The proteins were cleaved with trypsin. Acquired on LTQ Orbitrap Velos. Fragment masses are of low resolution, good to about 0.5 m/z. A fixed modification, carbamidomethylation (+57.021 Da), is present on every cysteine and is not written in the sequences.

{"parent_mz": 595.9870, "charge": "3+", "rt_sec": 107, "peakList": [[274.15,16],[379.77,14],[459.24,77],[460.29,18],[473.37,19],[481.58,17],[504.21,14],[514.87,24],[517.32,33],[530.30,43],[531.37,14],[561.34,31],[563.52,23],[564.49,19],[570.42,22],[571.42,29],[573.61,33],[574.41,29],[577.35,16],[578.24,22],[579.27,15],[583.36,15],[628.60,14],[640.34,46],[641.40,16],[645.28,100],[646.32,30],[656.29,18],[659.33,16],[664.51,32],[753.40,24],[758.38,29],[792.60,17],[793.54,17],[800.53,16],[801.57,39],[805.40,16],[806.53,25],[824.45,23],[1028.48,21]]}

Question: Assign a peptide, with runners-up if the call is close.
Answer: AIINDILAGM(ox)LDAGQVR
ID confidence: 0.99

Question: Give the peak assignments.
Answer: 274.15 is y2 | 379.77 is y7 2+ | 459.24 is y4 | 460.29 is y4 isotope | 481.58 is y9 2+ | 514.87 is b10 2+ | 517.32 is y10 2+ | 530.30 is y5 | 531.37 is y5 isotope | 571.42 is b11 2+ | 573.61 is y11 2+ | 640.34 is b6 | 641.40 is b6 isotope | 645.28 is y6 | 646.32 is y6 isotope | 664.51 is b13 2+ | 753.40 is b7 | 758.38 is y7 | 801.57 is y15 2+ | 806.53 is b16 2+ | 824.45 is b8 | 1028.48 is b10

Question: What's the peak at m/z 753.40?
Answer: The m/z 753.40 peak is b7, meaning the first 7 residues (AIINDIL), charge 1+.

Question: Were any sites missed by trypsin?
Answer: Zero.